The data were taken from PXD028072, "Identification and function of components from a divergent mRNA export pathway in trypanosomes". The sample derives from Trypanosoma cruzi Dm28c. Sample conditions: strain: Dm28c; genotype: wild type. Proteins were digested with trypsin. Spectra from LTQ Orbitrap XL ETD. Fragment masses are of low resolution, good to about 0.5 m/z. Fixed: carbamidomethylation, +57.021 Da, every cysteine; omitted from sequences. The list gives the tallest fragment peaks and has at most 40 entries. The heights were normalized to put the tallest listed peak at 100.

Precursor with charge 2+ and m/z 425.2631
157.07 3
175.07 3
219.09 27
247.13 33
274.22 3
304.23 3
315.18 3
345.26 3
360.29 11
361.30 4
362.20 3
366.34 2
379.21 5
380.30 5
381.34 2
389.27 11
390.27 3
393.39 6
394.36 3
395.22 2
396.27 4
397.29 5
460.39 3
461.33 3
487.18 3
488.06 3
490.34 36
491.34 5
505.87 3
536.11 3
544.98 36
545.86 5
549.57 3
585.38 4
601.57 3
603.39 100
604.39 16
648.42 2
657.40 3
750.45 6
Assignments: 157.07 [y1-H2O] | 175.07 [y1] | 219.09 [a2] | 247.13 [b2] | 360.29 [b3] | 361.30 [b3 M+1] | 389.27 [y3] | 390.27 [y3 M+1] | 461.33 [b4] | 490.34 [y4] | 491.34 [y4 M+1] | 585.38 [y5-H2O] | 603.39 [y5] | 604.39 [y5 M+1] | 657.40 [b6-H2O] | 750.45 [y6]
Candidates: {"VFITTLR": "high, 98%"}
Formula: C40H68N10O10
Monoisotopic mass: 848.5120 Da
Precursor error: -0.4 ppm
Share of listed intensity explained: 71%
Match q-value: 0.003
Protein's organism: Trypanosoma cruzi
Neutral mass: 848.512 Da